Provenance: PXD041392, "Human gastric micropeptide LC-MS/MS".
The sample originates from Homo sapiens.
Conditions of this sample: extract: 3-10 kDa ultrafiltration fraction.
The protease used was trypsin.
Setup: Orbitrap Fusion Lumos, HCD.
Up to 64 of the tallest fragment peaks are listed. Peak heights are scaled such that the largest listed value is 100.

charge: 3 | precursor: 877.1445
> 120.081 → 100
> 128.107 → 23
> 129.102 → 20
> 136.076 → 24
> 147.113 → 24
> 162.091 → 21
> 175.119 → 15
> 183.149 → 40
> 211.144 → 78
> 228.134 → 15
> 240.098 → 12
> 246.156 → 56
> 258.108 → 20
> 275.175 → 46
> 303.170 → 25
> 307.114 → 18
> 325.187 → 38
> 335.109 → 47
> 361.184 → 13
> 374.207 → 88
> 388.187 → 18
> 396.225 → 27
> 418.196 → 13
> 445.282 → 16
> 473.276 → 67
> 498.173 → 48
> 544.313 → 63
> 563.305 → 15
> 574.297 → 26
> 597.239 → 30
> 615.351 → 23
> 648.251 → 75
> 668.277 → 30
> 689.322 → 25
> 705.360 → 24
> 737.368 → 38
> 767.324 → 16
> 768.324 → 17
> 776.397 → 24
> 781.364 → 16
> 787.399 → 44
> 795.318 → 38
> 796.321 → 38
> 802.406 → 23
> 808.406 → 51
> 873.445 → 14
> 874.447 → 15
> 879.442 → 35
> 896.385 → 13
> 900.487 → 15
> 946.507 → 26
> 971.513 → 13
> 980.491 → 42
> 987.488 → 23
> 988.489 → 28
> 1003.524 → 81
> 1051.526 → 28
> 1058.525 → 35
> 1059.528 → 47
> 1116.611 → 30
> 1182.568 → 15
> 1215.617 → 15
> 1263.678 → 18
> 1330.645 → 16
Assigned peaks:
147.113  y1 +K
705.360  y6
776.397  y7 +A
946.507  y9 +GL
1003.524  y10 +G
1116.611  y11 +I
1263.678  y12 +F
211.144  b2 +[Delta:H(2)C(2)]-LA
374.207  b3 +Y
473.276  b4 +V
544.313  b5 +A
615.351  b6 +A
787.399  b8 +GD
900.487  b9 +L
971.513  b10 +A
129.102  y1-H2O
183.149  a2
445.282  a4
228.134  internal-IGG
325.187  internal-PIN
396.225  internal-APIN
120.081  F immonium
136.076  Y immonium
Call: [Delta:H(2)C(2)]-LAYVAAGDLAPINAFIGGLAAQEVMK
Conf.: strong, 90%
Error: +5.0 ppm; Matched intensity: 44%; Protein: Ubiquitin-like modifier-activating enzyme 1 (UBA1, P22314); Residues: 386-411; Residues the ladder does not order: L1-A2, G7-D8, P11-A14, G18-L19, A21-M25